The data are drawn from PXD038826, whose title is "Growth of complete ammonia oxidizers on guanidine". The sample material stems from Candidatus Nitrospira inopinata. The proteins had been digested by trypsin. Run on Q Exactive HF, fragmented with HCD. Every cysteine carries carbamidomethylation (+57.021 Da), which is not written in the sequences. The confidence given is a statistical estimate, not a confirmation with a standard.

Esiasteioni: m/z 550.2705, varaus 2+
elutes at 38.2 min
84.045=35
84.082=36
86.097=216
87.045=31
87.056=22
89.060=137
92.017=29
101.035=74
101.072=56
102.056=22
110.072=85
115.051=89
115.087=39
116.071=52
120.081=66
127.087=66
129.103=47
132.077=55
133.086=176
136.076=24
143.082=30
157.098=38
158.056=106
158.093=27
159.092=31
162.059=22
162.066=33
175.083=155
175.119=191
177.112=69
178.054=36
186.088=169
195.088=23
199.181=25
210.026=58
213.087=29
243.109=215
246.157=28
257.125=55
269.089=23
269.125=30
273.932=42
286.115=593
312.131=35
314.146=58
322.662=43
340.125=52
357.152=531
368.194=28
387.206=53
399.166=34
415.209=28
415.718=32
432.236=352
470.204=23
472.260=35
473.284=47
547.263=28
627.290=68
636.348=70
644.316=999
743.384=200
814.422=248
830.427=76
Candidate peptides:
1) (+43.01)-GGQAVPDWAR | 85%
Formula: C47H70N16O15; Intensity explained: 64%; Bonds covered: 9 of 9; Protein: Exported protein (NITINOP_1647, A0A0S4KTZ8); Position in protein: 99-108; Taxon: Candidatus Nitrospira; Stretches of unproven order: none
Annotated peaks: 175.12 [y1+ +R], 246.16 [y2+ +A], 432.24 [y3+ +W], 547.26 [y4+ +D], 644.32 [y5+ +P], 322.66 [y5++], 743.38 [y6+ +V], 814.42 [y7+ +A], 101.04 [b1+ +(+43.01)-G], 158.06 [b2+ +G], 286.12 [b3+ +Q], 357.15 [b4+ +A], 158.09 [y1-NH3+], 415.21 [y3-NH3+], 627.29 [y5-NH3+], 314.15 [y5-NH3++], 269.09 [b3-NH3+], 340.13 [b4-NH3+], 186.09 [internal GQ], 213.09 [internal PD], 257.13 [internal GQA], 399.17 [internal PDW], 470.20 [internal PDWA], 84.05 [imm(Q-NH3)], 101.07 [imm(Q)], 159.09 [imm(W)]